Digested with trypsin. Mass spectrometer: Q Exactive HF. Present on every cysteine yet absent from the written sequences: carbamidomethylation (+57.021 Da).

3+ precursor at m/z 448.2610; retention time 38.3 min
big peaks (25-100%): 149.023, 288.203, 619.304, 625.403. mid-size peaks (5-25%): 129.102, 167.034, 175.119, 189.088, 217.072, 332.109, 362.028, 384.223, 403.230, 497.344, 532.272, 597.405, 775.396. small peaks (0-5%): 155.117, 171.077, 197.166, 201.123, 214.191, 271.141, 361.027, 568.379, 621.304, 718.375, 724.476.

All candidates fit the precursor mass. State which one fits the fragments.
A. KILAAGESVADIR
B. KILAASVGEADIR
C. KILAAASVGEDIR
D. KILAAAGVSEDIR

D
The counts of b and y ions that match are 4 for A, 4 for B, 7 for C and 11 for D.

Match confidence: high, 99%
Peak labels:
* 175.119 = y1
* 214.191 = a2
* 271.141 = internal AAAG
* 288.203 = y2
* 332.109 = internal SED
* 403.230 = y3
* 497.344 = b5
* 532.272 = y4
* 568.379 = b6
* 597.405 = a7
* 619.304 = y5
* 625.403 = b7
* 718.375 = y6
* 724.476 = b8
* 775.396 = y7